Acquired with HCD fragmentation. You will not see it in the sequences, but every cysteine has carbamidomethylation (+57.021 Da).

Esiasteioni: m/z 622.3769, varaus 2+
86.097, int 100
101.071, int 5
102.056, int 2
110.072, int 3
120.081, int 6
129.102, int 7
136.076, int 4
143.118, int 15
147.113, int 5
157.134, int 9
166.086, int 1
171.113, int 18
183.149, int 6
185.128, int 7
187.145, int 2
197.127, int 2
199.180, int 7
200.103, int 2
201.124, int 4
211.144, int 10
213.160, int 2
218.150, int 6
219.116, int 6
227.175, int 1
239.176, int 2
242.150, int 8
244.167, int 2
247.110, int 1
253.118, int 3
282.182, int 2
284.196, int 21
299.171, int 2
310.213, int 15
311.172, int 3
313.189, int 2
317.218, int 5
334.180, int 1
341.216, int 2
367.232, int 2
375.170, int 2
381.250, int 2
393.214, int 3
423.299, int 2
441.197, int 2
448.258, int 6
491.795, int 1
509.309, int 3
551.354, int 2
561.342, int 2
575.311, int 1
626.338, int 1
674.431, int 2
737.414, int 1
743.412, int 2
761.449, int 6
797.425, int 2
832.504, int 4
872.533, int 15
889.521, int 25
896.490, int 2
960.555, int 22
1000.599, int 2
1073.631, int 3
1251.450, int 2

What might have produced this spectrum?
* GLIAGASLLMVAK | 0.99

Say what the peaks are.
imm. L/I 86.097, y1-H2O 129.102, a2 143.118, y1 147.113, internal-IA-CO 157.134, b2 171.113, internal-IA 185.128, internal-LI-CO 199.180, internal-AGA 200.103, y2-NH3 201.124, y2 218.150, internal-LI 227.175, internal-IAG 242.150, b3 284.196, internal-IAGA 313.189, y3 317.218, y4 448.258, y5 561.342, y6 674.431, y8 832.504, y9 889.521, y10 960.555, y11 1073.631

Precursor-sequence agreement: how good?
We calculate m/z 622.3758, so the error is +1.8 ppm.

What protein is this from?
Transmembrane protein 14C (TMEM14C, Q9P0S9), residues 90 to 102.

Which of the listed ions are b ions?
b2 and b3.

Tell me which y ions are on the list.
y1, y2, y3, y4, y5, y6, y8, y9, y10 and y11.